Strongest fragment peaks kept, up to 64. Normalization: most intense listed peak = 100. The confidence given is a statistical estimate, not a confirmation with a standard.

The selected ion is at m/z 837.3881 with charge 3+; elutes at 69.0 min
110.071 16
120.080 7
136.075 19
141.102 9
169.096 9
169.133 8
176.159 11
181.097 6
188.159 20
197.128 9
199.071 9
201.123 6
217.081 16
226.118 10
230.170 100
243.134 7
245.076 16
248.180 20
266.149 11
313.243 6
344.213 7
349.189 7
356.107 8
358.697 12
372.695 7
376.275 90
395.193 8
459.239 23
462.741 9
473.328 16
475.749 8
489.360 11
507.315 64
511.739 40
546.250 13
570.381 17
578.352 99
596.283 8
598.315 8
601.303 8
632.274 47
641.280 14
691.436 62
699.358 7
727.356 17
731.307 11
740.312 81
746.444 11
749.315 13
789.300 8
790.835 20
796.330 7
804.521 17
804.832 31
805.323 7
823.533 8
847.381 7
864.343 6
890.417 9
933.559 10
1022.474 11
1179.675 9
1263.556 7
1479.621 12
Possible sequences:
#1 [TMT6plex]-NDREYDS[Phospho]GDTDEIIAMK[TMT6plex] (0.98)
Calculated mass: 2509.1449 Da
Backbone bonds with an ion: 10 of 16
Species: Homo sapiens
Measured neutral mass: 2509.142 Da
Peak labels: 230.17 = whole tag, 578.35 = y3, 376.28 = y1, 740.31 = b11-H3PO4++, 507.32 = y2, 691.44 = y4, 632.27 = b9-H3PO4++, 511.74 = b6++, 804.83 = b12-H3PO4++, 459.24 = b2, 136.08 = imm. Y, 727.36 = b4-NH3, 804.52 = y5, 217.08 = int DT, 245.08 = int DE, 546.25 = b7-H3PO4++, 1479.62 = b11-H3PO4, 1022.47 = b6, 933.56 = y6, 199.07 = int DT-H2O, 890.42 = b5-NH3, 789.30 = b11++, 598.32 = b3-NH3, 243.13 = int EI, 344.21 = b1, 372.70 = b4++

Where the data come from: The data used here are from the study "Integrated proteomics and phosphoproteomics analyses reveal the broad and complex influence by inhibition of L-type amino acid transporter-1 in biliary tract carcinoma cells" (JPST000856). Taxonomy: Homo sapiens. The digest was prepared with trypsin. MS/MS acquired on Q Exactive.